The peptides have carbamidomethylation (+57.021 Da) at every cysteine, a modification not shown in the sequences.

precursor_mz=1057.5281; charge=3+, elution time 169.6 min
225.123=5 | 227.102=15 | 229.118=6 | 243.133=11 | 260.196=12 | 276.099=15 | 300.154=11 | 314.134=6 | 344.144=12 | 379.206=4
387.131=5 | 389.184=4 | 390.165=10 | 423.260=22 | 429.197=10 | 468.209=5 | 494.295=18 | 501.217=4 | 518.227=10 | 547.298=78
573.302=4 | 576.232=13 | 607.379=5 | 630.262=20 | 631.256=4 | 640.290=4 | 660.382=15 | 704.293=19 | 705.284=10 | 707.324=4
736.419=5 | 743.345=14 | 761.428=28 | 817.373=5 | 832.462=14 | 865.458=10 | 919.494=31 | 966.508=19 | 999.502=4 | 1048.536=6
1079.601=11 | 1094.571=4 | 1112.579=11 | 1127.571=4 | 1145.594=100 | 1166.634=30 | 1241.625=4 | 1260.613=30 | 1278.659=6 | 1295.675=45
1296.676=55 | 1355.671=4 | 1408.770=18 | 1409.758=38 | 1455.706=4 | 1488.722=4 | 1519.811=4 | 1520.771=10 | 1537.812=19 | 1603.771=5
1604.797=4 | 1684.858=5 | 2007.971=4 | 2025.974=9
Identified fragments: {"225.123": "b2-H2O", "227.102": "internal PE", "229.118": "internal LD", "243.133": "b2", "314.134": "internal PES", "344.144": "internal LDD", "379.206": "y3", "501.217": "b4", "547.298": "y5", "573.302": "y11++", "630.262": "b5", "660.382": "y6", "743.345": "b6", "761.428": "y7", "832.462": "y8", "919.494": "y9", "999.502": "b8", "1048.536": "y10", "1094.571": "b9-H2O", "1112.579": "b9", "1127.571": "y11-H2O", "1145.594": "y11", "1241.625": "b10", "1260.613": "y12", "1355.671": "b11", "1455.706": "y26-H2O++", "1488.722": "y14", "1603.771": "y15", "2007.971": "b17-H2O", "2025.974": "b17"}
Proposed peptide: [Acetyl]-LSEEELKQLENVLDDLDPESATLPAGFR
Reliability: 90%
Elemental formula: C138H220N34O51 | Calculated mass: 3169.5667 Da | Error: -1.3 ppm | Explained intensity: 50% | Bonds covered: 19 of 27 | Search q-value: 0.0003 | From protein: Tropomodulin-2 (Tmod2, Q9JKK7) | Position in protein: 24-51 | Taxon: Mus musculus | Precursor neutral mass: 3169.562 Da | Order taken from the database: L1-S2, K7-Q8, V12-L13, D15-L16, P24-A25, G26-R28

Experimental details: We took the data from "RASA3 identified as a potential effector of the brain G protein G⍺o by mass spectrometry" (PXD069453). Sample origin: Mus musculus. The study asks whether activated Gαo directly binds effector proteins in the brain. Gαo complexes were immunopurified from mouse brain lysates pretreated with GDP or GTPγS, with control IgG immunoprecipitations as negative controls, in triplicate, and analysed by LC-MS/MS to find proteins enriched with active Gαo. Experimental condition: material: whole brain lysate immunoprecipitate; treatment: anti-Gαo IP, GDP; dose: 100 µM nucleotide; extract: gel plug in-gel tryptic digest. The digesting enzyme was trypsin. Instrument and fragmentation method: Q Exactive Plus, HCD.